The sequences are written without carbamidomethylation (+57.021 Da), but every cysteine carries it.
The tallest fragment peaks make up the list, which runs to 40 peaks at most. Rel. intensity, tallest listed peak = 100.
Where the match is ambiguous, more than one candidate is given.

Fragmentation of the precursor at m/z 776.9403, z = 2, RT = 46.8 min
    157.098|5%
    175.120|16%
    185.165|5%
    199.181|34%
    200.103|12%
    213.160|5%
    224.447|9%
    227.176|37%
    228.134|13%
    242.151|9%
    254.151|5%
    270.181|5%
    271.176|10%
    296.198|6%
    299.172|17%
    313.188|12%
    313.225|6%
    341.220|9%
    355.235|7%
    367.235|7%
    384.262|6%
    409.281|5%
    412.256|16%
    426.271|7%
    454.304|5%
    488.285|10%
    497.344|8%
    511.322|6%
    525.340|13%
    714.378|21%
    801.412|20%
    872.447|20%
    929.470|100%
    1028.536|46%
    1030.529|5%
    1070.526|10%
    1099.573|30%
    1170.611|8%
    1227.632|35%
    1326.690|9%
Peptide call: LLVGAAVGASPEALER
Conf.: firm, 99%
Mods: none
Calculated monoisotopic mass: 1551.8621 Da
Mass error: +2.6 ppm
Share of listed intensity explained: 81%
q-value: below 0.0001
From protein: Inosine-5'-monophosphate dehydrogenase (guaB, A0ABY6IA49)
Position in protein: 224-239
Observed mass: 1551.866 Da
Fragment matches:
157.098: int. VG
175.120: y1
185.165: int. LV-CO
199.181: a2
200.103: int. GAA
213.160: int. LV
227.176: b2
228.134: int. VGA
242.151: int. AAV
270.181: int. LVG
299.172: int. VGAA
341.220: int. LVGA
454.304: b5
488.285: y4
497.344: a6
525.340: b6
714.378: y6
801.412: y7
872.447: y8
929.470: y9
1028.536: y10
1099.573: y11
1170.611: y12
1227.632: y13
1326.690: y14

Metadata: Taxonomy: Streptomyces peucetius subsp. caesius. The digesting enzyme was trypsin. MS2 spectra: HCD, acquired on Q Exactive HF.